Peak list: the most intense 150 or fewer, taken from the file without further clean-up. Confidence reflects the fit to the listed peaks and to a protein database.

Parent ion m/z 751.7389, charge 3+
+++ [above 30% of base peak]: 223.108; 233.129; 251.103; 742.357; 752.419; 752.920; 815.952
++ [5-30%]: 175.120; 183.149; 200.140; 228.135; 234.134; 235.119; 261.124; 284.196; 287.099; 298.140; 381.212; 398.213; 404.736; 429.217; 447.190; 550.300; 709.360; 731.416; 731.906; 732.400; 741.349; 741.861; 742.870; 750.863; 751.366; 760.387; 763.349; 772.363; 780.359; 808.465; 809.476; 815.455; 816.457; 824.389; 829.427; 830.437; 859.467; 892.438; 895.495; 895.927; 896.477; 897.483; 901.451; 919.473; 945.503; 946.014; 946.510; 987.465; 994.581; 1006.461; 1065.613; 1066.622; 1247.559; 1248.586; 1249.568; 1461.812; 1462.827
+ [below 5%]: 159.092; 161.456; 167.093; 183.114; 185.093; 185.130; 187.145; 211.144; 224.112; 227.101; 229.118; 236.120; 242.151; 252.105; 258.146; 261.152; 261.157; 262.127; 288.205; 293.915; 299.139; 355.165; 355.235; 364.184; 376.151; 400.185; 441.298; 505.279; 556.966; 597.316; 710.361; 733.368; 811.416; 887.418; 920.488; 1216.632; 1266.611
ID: SYLPYPAPEGIAVSPLSLHGKG
Chance of being right: 0.90
PTMs: none
Chemical formula: C105H161N25O30
Backbone bonds with an ion: 10 of 21
Source protein: BCL-6 corepressor (BCOR, Q6W2J9)
Protein positions: 656-677
Taxon: Homo sapiens
Measured neutral mass: 2252.195 Da
Order not shown by the fragments: S1-Y2, P4-Y5, P6-A7, P8-I11, P15-L18, G20-G22
Assigned peaks:
a2: 223.108
a2 13C: 224.112
GIA internal: 242.151
b2: 251.103
b2 13C: 252.105
AVS internal: 258.146
y3: 261.157
IAV internal: 284.196
APE internal: 298.140
b3: 364.184
y4: 398.213
y8++: 404.736
y15++: 731.416
y8: 808.465
y8 13C: 809.476
y17++: 815.455
y17++ 13C: 815.952
y17++ 13C2: 816.457
y9: 895.495
y19++: 945.503
y10: 994.581
y11: 1065.613
y11 13C: 1066.622
y15: 1461.812
y15 13C: 1462.827

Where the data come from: The biological source of the sample is Homo sapiens. Fragmentation type: HCD.